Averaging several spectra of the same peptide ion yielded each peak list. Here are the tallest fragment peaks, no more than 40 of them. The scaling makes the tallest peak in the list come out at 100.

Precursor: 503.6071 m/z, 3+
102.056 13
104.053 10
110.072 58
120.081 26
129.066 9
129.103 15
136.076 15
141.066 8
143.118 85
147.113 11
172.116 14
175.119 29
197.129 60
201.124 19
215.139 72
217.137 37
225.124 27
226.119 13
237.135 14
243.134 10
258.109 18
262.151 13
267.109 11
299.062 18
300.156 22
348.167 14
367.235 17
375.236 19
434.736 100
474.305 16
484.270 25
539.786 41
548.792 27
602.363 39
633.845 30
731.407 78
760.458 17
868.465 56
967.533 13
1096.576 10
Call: ELGIEVHEQVLSR
Confidence: confident, 99%
Modifications: none | Formula: C65H109N19O22 | Theoretical neutral mass: 1507.7995 Da | Intensity explained: 67%
Annotation: 175.119 = y(1) | 262.151 = y(2) | 375.236 = y(3) | 474.305 = y(4) | 602.363 = y(5) | 731.407 = y(6) | 868.465 = y(7) | 434.736 = y(7)(2+) | 967.533 = y(8) | 484.270 = y(8)(2+) | 1096.576 = y(9) | 548.792 = y(9)(2+) | 633.845 = y(11)(2+) | 243.134 = b(2) | 300.156 = b(3) | 539.786 = y(9)-H2O(2+) | 225.124 = b(2)-H2O | 102.056 = a(1) | 215.139 = a(2) | 201.124 = int. LS | 237.135 = int. VH | 258.109 = int. EQ | 267.109 = int. HE | 110.072 = imm H

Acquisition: The sample analysed here came from Escherichia coli. Fragmentation technique: HCD.